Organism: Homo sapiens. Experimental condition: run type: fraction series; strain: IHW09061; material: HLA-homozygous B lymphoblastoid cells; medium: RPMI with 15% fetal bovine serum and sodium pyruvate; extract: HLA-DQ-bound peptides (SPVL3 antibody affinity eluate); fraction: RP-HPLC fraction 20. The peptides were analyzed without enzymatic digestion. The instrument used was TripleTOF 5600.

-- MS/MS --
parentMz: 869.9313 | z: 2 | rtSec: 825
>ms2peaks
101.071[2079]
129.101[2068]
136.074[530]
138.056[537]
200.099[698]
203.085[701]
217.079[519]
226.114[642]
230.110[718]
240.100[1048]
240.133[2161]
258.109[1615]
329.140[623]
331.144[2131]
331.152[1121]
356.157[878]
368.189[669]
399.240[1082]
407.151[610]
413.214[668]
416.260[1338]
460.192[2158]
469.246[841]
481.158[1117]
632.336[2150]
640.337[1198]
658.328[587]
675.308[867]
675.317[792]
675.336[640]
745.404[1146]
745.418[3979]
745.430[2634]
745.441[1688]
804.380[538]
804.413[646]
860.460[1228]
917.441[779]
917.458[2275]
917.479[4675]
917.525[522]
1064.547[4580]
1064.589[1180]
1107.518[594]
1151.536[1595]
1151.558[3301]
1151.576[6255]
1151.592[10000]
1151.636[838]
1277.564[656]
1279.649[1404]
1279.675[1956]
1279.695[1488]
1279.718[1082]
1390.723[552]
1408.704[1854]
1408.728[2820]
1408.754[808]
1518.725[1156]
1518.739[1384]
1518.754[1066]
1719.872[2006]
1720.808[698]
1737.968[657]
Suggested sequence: MAQEKSFGDISERLQ (confidence 0.99)
Mods: none | Chemical formula: C73H119N21O26S | Precursor mass error: +7.2 ppm | From protein: Polypeptide N-acetylgalactosaminyltransferase 6 (GALNT6, Q8NCL4) | Protein's organism: Homo sapiens | Measured neutral mass: 1737.848 Da
Fragment assignments:
* 416.260 = y3+
* 632.336 = y5+
* 745.418 = y6+
* 860.460 = y7+
* 917.479 = y8+
* 1064.547 = y9+
* 1151.576 = y10+
* 1279.675 = y11+
* 640.337 = y11++
* 1408.704 = y12+
* 804.413 = y14++
* 203.085 = b2+
* 331.144 = b3+
* 460.192 = b4+
* 675.317 = b6+
* 1107.518 = b10+
* 399.240 = y3-NH3+
* 1390.723 = y12-H2O+
* 1518.754 = y13-H2O+
* 804.380 = b7-H2O+
* 101.071 = imm(Q)